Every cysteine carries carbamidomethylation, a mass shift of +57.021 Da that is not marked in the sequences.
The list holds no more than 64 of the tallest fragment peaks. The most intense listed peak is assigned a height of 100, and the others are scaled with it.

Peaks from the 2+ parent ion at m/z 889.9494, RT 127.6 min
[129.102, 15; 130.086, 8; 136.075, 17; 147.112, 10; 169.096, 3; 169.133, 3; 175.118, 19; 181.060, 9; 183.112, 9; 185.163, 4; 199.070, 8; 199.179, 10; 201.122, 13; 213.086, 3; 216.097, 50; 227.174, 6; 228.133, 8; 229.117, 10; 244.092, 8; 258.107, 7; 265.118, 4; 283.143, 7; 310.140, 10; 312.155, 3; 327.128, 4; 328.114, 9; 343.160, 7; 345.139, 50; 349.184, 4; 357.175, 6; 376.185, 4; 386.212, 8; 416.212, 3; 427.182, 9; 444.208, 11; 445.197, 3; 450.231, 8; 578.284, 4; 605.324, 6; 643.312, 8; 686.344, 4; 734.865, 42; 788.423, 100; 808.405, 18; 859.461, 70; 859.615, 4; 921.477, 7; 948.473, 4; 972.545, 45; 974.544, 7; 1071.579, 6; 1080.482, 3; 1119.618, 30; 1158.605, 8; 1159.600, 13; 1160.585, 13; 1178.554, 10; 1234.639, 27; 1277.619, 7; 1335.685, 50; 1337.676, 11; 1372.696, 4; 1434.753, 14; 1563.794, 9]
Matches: {"SQEVTDFLAPLQTSSR": "near certain, 99%"}
Modified residues: none; Elemental formula: C76H123N21O28; Theoretical neutral mass: 1777.8846 Da; Precursor error: -0.2 ppm; Share of listed intensity explained: 65%; Bonds covered: 12 of 15; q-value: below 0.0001; Protein match: Protein piccolo (Pclo, Q9QYX7); Location: 4016-4031; Order taken from the database: S1-Q2, P10-L11
Marked peaks: 169.096 -> internal AP, 175.118 -> y1, 183.112 -> internal VT-H2O, 199.070 -> b2-NH3, 201.122 -> internal VT, 216.097 -> b2, 229.117 -> internal EV, 258.107 -> internal QE, 327.128 -> b3-H2O, 328.114 -> b3-NH3, 345.139 -> b3, 349.184 -> y3, 357.175 -> internal QEV, 376.185 -> internal DFL, 416.212 -> a4, 427.182 -> b4-NH3, 444.208 -> b4, 450.231 -> y4, 578.284 -> y5, 788.423 -> y7, 859.461 -> y8, 972.545 -> y9, 1119.618 -> y10, 1234.639 -> y11, 1335.685 -> y12, 1434.753 -> y13, 1563.794 -> y14

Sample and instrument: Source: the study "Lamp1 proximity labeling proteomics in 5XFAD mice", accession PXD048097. The biological source of the sample is Mus musculus. Conditions of this sample: treatment: proximity labeling with Lamp1 bait. For digestion, trypsin was used. The measurements used Q Exactive as the mass spectrometer and HCD for fragmentation.